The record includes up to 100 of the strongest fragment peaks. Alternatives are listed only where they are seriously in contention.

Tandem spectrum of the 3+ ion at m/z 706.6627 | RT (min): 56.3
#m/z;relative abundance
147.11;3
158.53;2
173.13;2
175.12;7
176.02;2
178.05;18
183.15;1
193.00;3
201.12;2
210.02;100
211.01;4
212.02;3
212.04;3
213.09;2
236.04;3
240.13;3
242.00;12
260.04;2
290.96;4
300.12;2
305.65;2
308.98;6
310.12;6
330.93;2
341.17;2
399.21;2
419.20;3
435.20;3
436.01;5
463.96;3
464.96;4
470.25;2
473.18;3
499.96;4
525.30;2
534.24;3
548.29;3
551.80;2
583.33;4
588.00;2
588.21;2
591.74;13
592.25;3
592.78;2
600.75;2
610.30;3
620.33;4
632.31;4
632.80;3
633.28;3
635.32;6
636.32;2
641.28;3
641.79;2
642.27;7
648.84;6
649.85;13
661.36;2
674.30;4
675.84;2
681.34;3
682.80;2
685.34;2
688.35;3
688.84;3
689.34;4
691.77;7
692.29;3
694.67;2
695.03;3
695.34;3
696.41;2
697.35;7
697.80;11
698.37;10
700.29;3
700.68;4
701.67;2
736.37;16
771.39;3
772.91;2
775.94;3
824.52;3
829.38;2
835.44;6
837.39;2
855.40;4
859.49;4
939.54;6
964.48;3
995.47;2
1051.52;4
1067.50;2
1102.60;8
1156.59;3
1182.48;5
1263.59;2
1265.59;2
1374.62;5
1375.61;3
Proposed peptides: {"KSEAGHASSPDSEVTSLC(cam)QK": "99%"}
Monoisotopic mass: 2116.9695 Da; Precursor error: -1.5 ppm; Backbone bonds with an ion: 11 of 19; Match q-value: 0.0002; From protein: Zinc finger CCHC domain-containing protein 8 (ZCCHC8, Q6NZY4); Neutral mass: 2116.966 Da
Identified fragments:
y1: 147.11
b6^2+: 305.65
b7^2+: 341.17
b9-H2O^2+: 419.20
y3: 435.20
b11^2+: 534.24
y4: 548.29
b6: 610.30
y11^2+: 632.31
b13-H2O^2+: 633.28
y5: 635.32
b13^2+: 642.27
b7: 681.34
b14-H2O^2+: 682.80
y6: 736.37
y7: 835.44
b9-H2O: 837.39
b9: 855.40
y8: 964.48
y9: 1051.52
b11: 1067.50
y11: 1263.59

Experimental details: Species in the dataset: Homo sapiens and Mus musculus. Proteolysis: trypsin. The instrument used was Q Exactive.